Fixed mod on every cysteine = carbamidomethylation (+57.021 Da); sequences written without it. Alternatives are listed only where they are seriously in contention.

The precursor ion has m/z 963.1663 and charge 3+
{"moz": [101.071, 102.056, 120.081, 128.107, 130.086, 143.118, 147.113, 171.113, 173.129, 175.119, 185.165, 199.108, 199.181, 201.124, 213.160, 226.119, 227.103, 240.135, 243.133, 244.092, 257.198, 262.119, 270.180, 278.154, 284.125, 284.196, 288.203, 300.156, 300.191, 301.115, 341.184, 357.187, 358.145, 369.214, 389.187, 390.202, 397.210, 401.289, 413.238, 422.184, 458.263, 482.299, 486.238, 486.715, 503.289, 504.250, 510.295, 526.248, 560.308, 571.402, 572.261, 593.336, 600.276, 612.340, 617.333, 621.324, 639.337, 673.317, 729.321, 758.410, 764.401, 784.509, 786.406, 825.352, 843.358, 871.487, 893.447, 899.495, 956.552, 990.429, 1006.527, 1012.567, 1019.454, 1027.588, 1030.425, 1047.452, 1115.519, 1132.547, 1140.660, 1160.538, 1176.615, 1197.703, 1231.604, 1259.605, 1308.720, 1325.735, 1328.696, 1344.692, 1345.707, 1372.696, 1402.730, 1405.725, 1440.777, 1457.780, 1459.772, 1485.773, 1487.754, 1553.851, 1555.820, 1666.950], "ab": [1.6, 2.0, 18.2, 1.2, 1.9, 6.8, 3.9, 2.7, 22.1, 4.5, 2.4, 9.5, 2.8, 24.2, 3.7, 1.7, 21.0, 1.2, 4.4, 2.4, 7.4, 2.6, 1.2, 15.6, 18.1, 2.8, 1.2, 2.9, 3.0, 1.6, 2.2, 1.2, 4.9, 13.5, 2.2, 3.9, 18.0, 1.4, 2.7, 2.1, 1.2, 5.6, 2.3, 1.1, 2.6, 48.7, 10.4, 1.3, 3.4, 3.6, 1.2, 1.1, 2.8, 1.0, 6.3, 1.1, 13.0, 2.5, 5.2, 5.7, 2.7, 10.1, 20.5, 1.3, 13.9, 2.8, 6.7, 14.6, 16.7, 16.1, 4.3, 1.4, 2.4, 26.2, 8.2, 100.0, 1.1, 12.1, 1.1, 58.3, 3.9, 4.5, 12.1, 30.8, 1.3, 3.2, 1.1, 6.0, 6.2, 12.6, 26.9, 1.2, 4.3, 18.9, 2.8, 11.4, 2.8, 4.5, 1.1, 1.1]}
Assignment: RAENEENFGIVLIPEGLIEFIPEMK
Conf.: very likely
Modifications: none
Chemical formula: C131H207N31O40S
Monoisotopic mass: 2886.4837 Da
Mass error: -2.3 ppm
Explained intensity: 72%
Bond coverage: 18 of 24
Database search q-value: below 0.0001
Protein match: Pyrophosphate--fructose 6-phosphate 1-phosphotransferase (pfp, A0A0B7GS32)
Order not fixed by the main ion series: R1-E3, N4-E5, P14-G16, P22-E23
Assigned peaks: b9 (1047.45), b10 (1160.54), y4 (504.25), b11 (1259.61), y12 (1402.73), int(PE) (227.10), a13 (1457.78), imm F (120.08), int(PEG) (284.13), int(IPEG) (397.21), b8 (990.43), y2 (278.15), b7 (843.36), int(PEGLIE) (639.34), b12 (1372.70), a11 (1231.60), a10 (1132.55), b13 (1485.77), int(PEGLI) (510.30), int(PE-CO) (199.11), b9-NH3 (1030.43), int(GI-CO) (143.12), y7 (893.45), y5 (617.33), a12 iso1 (1345.71), a12 (1344.69), y13++ (758.41), b6 (729.32), int(PEM) (358.15), int(IE) (243.13), y8 (1006.53), int(IEF) (390.20), y1 (147.11), int(IV) (213.16), y9++ (560.31), int(EGL) (300.16), b5 (600.28), int(GLI) (284.20), int(EGLI) (413.24), int(GI) (171.11), y6 (764.40), int(LIEF) (503.29), int(NF) (262.12), int(IV-CO) (185.17), int(EN) (244.09), a9 (1019.45), y4-H2O (486.24), y3-H2O (389.19), b7++ (422.18), imm E (102.06), y1-NH3 (130.09), b7-H2O (825.35), b3 (357.19), b10-NH3++ (572.26), int(GIV) (270.18), b8-H2O++ (486.72)

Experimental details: Sample details: material: cell pellet. The digest was prepared with trypsin. Spectra were acquired on Q Exactive.